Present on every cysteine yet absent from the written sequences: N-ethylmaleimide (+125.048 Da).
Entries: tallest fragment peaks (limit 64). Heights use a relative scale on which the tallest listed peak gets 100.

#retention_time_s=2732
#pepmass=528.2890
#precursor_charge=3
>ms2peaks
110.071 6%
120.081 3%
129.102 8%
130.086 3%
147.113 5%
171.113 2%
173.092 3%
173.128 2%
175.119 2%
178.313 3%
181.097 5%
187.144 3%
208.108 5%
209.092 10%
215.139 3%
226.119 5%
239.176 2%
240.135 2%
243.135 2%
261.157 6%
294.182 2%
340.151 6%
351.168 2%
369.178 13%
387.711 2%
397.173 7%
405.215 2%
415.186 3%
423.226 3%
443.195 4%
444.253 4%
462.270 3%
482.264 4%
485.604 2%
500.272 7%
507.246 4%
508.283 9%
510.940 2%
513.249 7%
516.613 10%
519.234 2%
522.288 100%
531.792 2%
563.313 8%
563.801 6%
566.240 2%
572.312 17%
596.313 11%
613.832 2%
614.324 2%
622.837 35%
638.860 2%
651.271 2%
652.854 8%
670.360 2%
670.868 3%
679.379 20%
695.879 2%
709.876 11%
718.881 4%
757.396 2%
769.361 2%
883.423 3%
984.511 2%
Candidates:
- QPLTQQLRDEINK, 0.99
Mods: none
Chemical formula: C67H115N21O23
Precursor error: -1.5 ppm
Intensity explained: 69%
Bonds covered: 9 of 12
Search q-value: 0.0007
Precursor neutral mass: 1581.845 Da
Order taken from the database: R8-I11
Fragment ions:
  147.113 y1+
  261.157 y2+
  387.711 y6++
  444.253 y7++
  508.283 y8++
  572.312 y9++
  622.837 y10++
  679.379 y11++
  485.604 y12+++
  226.119 b2+
  718.881 b12++
  129.102 y1-H2O+
  130.086 y1-NH3+
  563.801 y9-NH3++
  613.832 y10-H2O++
  614.324 y10-NH3++
  670.868 y11-NH3++
  208.108 b2-H2O+
  209.092 b2-NH3+
  423.226 b4-NH3+
  531.792 b9-H2O++
  596.313 b10-H2O++
  652.854 b11-H2O++
  709.876 b12-H2O++
  522.288 precursor-H2O+++
  187.144 LT-CO internal
  215.139 LT internal
  243.135 EI internal

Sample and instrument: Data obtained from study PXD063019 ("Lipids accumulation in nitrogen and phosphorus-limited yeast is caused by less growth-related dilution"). Species listed for the study: Yarrowia lipolytica and Rhodotorula toruloides. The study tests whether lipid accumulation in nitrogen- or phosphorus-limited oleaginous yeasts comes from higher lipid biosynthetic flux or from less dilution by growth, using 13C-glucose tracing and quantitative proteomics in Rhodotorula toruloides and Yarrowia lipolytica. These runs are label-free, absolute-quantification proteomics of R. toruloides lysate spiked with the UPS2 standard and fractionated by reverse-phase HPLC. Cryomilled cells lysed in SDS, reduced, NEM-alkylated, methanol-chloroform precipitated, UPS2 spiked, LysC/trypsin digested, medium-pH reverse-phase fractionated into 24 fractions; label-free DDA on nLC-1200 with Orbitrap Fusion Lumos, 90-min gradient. Sample details: strain: IFO0880; material: cells; method: label-free data-dependent acquisition, Orbitrap Fusion Lumos. enzyme=trypsin. The data were collected using HCD fragmentation.